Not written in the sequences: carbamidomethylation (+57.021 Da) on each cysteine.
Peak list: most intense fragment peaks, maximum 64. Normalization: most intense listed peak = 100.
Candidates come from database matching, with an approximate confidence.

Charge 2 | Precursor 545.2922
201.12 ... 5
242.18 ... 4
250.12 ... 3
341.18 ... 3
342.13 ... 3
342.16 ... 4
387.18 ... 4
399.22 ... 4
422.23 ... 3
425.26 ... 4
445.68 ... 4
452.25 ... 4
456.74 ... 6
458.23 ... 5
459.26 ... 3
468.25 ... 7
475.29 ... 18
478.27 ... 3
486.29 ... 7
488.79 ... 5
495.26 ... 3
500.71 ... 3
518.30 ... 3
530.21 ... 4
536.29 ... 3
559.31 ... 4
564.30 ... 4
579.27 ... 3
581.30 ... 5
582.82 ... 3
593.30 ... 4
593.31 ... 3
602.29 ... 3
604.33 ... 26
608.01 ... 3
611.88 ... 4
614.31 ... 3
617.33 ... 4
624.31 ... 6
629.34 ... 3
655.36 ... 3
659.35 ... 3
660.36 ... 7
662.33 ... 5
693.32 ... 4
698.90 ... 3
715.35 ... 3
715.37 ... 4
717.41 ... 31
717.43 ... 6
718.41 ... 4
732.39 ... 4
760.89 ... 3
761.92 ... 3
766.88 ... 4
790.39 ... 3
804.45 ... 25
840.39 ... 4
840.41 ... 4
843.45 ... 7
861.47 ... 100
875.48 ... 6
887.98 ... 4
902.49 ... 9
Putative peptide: DLGSLESQLK (very high, 99%)
Formula: C46H80N12O18
Share of listed intensity explained: 49%
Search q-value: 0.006
Organism: Candidatus Lokiarchaeum
Neutral mass: 1088.570 Da
Peak labels: 475.29 y4 | 604.33 y5 | 717.41 y6 | 804.45 y7 | 861.47 y8 | 422.23 y8-H2O²⁺ | 468.25 b5-H2O | 536.29 precursor-H2O²⁺ | 458.23 int. LESQ

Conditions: Organism(s): Candidatus Lokiarchaeum ossiferum. Sample conditions: material: formaldehyde-crosslinked cell lysate; treatment: anti-Lokiactin antibody pull-down; extract: immunoprecipitation, on-bead digest. Digestion: trypsin. Instrument: timsTOF HT.